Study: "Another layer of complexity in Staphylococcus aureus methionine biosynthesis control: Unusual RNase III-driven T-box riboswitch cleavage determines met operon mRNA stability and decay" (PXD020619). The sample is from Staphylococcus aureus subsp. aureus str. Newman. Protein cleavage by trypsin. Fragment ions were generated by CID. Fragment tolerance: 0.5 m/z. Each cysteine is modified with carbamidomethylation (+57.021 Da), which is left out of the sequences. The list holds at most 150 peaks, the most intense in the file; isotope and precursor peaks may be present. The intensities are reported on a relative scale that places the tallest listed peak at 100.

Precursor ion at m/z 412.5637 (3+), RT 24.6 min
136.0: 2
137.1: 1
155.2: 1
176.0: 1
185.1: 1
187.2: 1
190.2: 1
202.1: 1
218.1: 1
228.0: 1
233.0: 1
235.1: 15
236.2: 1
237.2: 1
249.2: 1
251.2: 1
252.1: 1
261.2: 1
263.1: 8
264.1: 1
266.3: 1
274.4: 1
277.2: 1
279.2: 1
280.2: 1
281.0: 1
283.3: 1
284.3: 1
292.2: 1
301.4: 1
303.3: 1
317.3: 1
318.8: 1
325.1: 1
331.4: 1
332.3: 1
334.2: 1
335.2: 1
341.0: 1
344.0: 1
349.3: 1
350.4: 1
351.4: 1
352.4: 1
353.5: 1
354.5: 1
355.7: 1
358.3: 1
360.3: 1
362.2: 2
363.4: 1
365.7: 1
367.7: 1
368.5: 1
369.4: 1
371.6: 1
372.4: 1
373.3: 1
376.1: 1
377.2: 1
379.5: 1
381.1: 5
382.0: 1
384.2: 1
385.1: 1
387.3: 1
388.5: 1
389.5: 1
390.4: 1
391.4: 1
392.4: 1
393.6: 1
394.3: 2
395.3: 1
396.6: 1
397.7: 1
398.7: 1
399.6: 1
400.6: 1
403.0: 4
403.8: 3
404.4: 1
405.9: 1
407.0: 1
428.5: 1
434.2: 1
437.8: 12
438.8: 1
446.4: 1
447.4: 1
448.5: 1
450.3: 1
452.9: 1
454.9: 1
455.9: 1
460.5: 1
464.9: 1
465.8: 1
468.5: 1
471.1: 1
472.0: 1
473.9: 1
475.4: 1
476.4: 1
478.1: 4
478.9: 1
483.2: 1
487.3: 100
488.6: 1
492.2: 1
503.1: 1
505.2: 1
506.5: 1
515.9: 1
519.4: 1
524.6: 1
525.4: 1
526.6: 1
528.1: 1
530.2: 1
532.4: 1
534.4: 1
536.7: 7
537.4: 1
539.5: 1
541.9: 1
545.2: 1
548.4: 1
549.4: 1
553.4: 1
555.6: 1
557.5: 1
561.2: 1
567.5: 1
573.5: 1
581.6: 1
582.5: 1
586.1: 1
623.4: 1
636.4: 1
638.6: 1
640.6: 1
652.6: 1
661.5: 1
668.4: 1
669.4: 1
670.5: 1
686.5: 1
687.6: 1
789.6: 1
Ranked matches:
1. YVVIGHSER(+10)R(+10) | strong
Mods: a heavy SILAC label on R9 and a heavy SILAC label on R10
Formula: C41[13C]12H86N10[15N]8O15
Precursor error: +0.6 ppm
Intensity explained: 69%
Bonds covered: 4 of 9
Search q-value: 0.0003
From protein: Triosephosphate isomerase (tpiA, A6QF83)
Residues: 92-101
Neutral mass: 1234.669 Da
Order taken from the database: G5-R10
Explained peaks: 235.1 a2, 263.1 b2, 362.2 b3, 381.1 y6(2+), 437.8 y7(2+), 487.3 y8(2+), 536.7 y9(2+)